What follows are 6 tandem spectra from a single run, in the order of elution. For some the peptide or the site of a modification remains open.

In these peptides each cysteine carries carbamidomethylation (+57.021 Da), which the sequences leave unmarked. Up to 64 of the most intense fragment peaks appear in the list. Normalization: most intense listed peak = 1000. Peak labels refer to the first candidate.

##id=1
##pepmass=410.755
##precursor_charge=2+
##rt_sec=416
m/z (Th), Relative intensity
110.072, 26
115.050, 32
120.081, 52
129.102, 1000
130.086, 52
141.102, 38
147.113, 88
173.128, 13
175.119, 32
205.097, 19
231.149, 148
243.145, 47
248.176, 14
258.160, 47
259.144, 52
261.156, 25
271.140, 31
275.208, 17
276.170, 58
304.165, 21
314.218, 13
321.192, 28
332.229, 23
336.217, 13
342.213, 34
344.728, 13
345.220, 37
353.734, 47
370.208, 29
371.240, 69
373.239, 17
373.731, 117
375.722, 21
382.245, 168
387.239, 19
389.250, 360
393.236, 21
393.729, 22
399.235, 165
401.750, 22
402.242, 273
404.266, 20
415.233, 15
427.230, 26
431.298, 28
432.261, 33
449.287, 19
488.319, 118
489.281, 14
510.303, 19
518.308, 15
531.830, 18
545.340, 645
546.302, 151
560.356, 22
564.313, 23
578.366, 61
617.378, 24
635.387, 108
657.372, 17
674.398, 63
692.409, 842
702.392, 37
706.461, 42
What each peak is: 147.11 = y1 +K, 275.21 = y2 +K, 332.23 = y3 +G, 389.25 = y4 +G, 304.17 = b2 +[Carbamyl]-LF, 432.26 = b3 +K, 489.28 = b4 +G, 546.30 = b5 +G, 674.40 = b6 +K, 130.09 = y1-17, 314.22 = y3-18, 371.24 = y4-18, 415.23 = b3-17, 657.37 = b6-17, 129.10 = a1, 276.17 = a2, 404.27 = a3, 518.31 = a5, 401.75 = prec-18^2+, 402.24 = prec-17^2+, 115.05 = GG internal, 243.15 = KGG internal, 120.08 = F immonium
Candidate: [Carbamyl]-LFKGGKK
Match confidence: fairly confident
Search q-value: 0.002; From protein: Adaptor protein Enigma and related PDZ-LIM proteins (A0A0F7SVD6); Location: 1411-1417; Protein's organism: Phaffia rhodozyma; Observed mass: 819.495 Da

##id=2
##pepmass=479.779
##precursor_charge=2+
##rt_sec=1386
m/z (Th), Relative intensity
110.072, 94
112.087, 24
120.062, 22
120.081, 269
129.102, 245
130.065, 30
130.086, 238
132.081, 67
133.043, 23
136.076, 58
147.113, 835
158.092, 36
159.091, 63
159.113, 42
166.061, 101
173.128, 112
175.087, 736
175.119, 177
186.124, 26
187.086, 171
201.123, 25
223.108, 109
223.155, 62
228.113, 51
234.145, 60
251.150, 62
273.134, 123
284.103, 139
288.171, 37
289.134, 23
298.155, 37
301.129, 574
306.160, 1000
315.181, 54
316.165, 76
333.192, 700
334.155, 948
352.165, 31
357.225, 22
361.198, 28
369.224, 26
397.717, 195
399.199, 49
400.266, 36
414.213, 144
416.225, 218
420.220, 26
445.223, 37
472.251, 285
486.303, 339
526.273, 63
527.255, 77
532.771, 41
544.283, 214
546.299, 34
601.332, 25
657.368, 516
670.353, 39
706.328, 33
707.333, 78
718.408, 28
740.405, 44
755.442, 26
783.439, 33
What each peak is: 175.12 = y1 +R, 486.30 = y4 +PTL, 601.33 = y5 +D, 201.12 = b2 +SL, 357.23 = b3 +R, 472.25 = b4 +D, 670.35 = b6 +PT, 783.44 = b7 +L, 158.09 = y1-17, 740.41 = y6-17, 228.11 = b4-17^2+, 173.13 = a2, 755.44 = a7, 112.09 = R-17 immonium
Candidate: SLRDPTLR isolated at M+1
Match confidence: leaning
Observed mass: 957.543 Da (M+1 peak)

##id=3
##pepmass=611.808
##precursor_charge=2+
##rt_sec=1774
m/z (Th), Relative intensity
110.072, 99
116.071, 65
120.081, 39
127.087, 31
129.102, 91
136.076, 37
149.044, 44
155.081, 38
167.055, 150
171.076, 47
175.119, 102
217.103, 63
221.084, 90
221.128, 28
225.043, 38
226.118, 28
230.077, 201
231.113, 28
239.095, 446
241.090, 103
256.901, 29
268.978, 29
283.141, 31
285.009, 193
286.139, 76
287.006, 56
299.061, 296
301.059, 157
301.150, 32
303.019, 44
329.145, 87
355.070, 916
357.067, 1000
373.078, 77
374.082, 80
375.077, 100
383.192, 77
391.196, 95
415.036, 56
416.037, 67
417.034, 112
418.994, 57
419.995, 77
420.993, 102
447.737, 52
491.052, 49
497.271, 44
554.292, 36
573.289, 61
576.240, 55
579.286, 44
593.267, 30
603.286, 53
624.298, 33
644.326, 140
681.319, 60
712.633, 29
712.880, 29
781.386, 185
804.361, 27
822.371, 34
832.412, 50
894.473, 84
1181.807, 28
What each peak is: 175.12 = y1 +R, 573.29 = y4 +NHF, 644.33 = y5 +A, 781.39 = y6 +H, 391.20 = y6^2+, 894.47 = y7 +L, 447.74 = y7^2+, 497.27 = y8^2+ +V, 554.29 = y9^2+ +N, 230.08 = b2 +N[Deamidated]N, 329.15 = b3 +V, 579.29 = b5 +LH, 301.15 = a3, 110.07 = H immonium, 120.08 = F immonium
Candidate: N[Deamidated]NVLHANHFR
Match confidence: fairly confident
Runners-up: NN[Deamidated]VLHANHFR, doubtful
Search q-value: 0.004; From protein: 60S ribosomal protein L13 (A0A0F7SPD5); Location: 24-33; Protein's organism: Phaffia rhodozyma; Observed mass: 1221.601 Da

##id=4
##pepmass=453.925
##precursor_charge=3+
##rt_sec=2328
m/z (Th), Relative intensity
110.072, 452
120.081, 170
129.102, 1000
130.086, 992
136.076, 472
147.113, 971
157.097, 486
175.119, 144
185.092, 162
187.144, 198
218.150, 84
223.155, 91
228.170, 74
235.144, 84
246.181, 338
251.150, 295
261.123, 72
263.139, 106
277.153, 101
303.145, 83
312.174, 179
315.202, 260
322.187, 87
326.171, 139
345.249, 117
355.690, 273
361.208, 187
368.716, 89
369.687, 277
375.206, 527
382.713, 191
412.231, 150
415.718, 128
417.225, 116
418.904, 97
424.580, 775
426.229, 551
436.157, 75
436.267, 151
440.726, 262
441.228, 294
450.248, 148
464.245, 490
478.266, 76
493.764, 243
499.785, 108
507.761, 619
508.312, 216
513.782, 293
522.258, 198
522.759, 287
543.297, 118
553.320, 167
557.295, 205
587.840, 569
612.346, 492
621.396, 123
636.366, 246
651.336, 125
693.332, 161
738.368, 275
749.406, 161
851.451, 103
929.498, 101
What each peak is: 147.11 = y1 +K, 246.18 = y2 +V, 345.25 = y3 +V, 508.31 = y4 +Y, 621.40 = y5 +L, 587.84 = y9^2+, 636.37 = y10^2+ +P, 424.58 = y10^3+, 185.09 = b2 +SP, 738.37 = b6, 369.69 = b6^2+, 851.45 = b7 +L, 426.23 = b7^2+, 507.76 = b8^2+ +Y, 557.30 = b9^2+ +V, 129.10 = y1-18, 130.09 = y1-17, 228.17 = y2-18, 417.23 = b7-18^2+, 157.10 = a2, 223.16 = HL-28 internal, 235.14 = YV-28 internal, 251.15 = HL internal, 261.12 = PY internal, 263.14 = YV internal, 277.15 = LY internal, 651.34 = PYRPH internal, 110.07 = H immonium, 136.08 = Y immonium
Candidate: SPYRPHLYVVK isolated at M+1
Match confidence: confident
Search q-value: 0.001; From protein: Cpii coat sec24 protein (A0A0F7SHF1); Location: 879-889; Protein's organism: Phaffia rhodozyma; Observed mass: 1358.753 Da (M+1 peak)

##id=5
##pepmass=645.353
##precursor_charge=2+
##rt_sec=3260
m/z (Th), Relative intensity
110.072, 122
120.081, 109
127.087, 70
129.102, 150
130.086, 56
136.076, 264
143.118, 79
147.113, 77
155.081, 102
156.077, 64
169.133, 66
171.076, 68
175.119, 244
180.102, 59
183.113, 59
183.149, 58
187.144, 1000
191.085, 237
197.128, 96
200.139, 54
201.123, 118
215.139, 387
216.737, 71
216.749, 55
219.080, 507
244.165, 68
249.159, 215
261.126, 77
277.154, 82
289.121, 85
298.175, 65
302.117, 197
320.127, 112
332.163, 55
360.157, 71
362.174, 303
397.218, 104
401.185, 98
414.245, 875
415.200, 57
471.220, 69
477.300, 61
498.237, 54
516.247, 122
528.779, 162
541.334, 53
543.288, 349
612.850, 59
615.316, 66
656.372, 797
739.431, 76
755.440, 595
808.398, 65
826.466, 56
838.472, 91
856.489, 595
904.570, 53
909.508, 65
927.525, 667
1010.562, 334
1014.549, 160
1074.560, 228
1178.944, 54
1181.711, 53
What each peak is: 175.12 = y1 +R, 414.25 = y4 +PAA, 543.29 = y5 +E, 656.37 = y6 +L, 755.44 = y7 +V, 856.49 = y8 +T, 927.53 = y9 +A, 1074.56 = y10 +M[Oxidation], 215.14 = b2 +TI, 362.17 = b3 +M[Oxidation], 397.22 = y4-17, 838.47 = y8-18, 909.51 = y9-18, 1010.56 = y10-64, 528.78 = y10-18^2+, 197.13 = b2-18, 298.18 = b3-64, 415.20 = b4-18, 516.25 = b5-18, 615.32 = b6-18, 187.14 = a2, 612.85 = prec-64^2+, 183.11 = TV-18 internal, 191.09 = M[Oxidation]A-28 internal, 201.12 = TV internal, 219.08 = M[Oxidation]A internal, 261.13 = IM[Oxidation] internal, 302.12 = M[Oxidation]AT-18 internal, 320.13 = M[Oxidation]AT internal, 332.16 = IM[Oxidation]A internal
Candidate: TIM[Oxidation]ATVLEPAAR isolated at M+1
Match confidence: confident
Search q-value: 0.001; From protein: Apoptosis-related protein/predicted DNA-binding protein (A0A0F7SR37); Location: 67-78; Protein's organism: Phaffia rhodozyma; Observed mass: 1288.691 Da (M+1 peak)

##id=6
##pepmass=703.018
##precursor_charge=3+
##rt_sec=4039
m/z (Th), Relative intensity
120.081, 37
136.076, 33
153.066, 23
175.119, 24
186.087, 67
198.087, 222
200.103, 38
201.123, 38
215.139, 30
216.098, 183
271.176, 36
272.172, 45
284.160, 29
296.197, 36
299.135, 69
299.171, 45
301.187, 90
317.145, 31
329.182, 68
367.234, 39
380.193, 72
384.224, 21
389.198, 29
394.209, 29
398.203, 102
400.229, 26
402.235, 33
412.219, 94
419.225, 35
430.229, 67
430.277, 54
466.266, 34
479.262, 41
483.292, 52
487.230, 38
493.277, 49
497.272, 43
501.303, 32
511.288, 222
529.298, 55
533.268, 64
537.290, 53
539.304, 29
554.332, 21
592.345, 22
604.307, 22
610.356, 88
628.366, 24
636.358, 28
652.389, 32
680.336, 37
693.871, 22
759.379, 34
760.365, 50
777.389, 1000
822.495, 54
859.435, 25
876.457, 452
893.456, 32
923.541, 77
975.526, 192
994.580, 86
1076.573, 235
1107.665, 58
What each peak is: 175.12 = y1 +R, 272.17 = y2 +P, 400.23 = y3 +Q, 537.29 = y4 +H, 636.36 = y5 +V, 893.46 = y7 +EQ, 186.09 = b2 +AN, 120.08 = F immonium, 136.08 = Y immonium
Candidate: ANFSK[GG]EFYLEQVHQPR
Match confidence: leaning
Observed mass: 2106.032 Da

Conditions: The sample was taken from Phaffia rhodozyma. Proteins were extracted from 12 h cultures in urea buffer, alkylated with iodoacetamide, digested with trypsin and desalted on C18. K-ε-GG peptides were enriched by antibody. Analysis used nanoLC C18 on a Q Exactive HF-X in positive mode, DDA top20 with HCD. The peptides result from digestion with trypsin. For these measurements the instrument was Q Exactive HF-X and fragmentation was done by HCD.